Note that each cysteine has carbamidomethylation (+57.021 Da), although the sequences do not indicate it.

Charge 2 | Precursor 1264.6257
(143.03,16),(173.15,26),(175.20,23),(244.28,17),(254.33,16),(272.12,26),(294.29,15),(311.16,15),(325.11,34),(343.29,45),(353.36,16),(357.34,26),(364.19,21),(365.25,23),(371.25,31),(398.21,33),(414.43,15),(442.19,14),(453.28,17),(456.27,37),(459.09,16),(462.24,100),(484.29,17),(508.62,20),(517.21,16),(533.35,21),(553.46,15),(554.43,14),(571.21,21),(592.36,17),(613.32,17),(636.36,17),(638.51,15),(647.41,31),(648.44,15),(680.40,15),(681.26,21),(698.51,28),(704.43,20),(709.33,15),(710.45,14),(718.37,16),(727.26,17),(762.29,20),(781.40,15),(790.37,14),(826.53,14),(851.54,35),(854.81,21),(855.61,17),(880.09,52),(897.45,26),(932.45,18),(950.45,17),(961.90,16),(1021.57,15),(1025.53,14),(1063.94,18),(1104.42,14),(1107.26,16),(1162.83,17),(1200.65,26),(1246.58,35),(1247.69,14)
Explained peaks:
y2: 294.29
y3: 365.25
y4: 462.24
y5: 533.35
y7: 762.29
y9: 932.45
y11: 1104.42
b3: 272.12
b4: 343.29
b5: 456.27
b7: 698.51
b8: 826.53
b9: 897.45
b4-H2O: 325.11
b7-H2O: 680.40
b7-NH3: 681.26
a2: 143.03
a3: 244.28
Interpretation: AVTALNQQAPLAM[+15.9949]VGDGINDAPAM[+15.9949]K - confident, 99%
Modified residues: oxidation on M13 and oxidation on M24
Formula: C106H178N30O37S2
Matched intensity: 35%
Backbone bonds with an ion: 13 of 24
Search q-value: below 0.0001
Neutral mass: 2527.237 Da

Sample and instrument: The sample: organism: Salmonella enterica serovar Typhimurium; material: cells; medium: M9CA medium with glucose. The enzyme used for digestion was trypsin. The spectra were recorded on Orbitrap Fusion Lumos. Fragment masses are of low resolution, good to about 0.5 m/z.